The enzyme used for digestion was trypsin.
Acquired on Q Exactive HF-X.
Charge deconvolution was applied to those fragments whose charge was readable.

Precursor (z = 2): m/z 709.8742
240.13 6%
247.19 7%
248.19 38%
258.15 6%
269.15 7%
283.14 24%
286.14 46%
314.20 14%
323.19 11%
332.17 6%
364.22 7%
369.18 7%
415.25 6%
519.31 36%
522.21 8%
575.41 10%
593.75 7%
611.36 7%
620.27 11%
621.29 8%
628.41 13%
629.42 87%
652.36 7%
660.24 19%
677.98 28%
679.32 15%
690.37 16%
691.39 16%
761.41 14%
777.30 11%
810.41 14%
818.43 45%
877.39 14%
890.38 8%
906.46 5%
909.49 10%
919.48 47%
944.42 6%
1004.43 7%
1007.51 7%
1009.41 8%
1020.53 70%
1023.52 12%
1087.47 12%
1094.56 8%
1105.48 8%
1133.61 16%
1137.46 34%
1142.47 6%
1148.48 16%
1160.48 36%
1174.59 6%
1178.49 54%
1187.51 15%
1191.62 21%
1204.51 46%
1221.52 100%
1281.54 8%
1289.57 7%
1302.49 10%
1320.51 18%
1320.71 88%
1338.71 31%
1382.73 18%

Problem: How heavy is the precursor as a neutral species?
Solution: 1417.734 Da, calculated as (m/z − 1.00728) × 2.

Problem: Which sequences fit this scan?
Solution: ADVLTTGAGNPVGDK[Label:2H(4)]
Estimated confidence: very strong, 99%

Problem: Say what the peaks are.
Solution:
258.15 a3+
286.14 b3+
323.19 y3+
369.18 internal PVGD
415.25 internal VLTT
519.31 y5+
690.37 y7+
761.41 y8+
818.43 y9+
919.48 y10+
1020.53 y11+
1133.61 y12+

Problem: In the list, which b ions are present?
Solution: b3.

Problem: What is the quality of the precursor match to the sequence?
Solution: With a calculated m/z of 709.8748, the error comes to -0.9 ppm.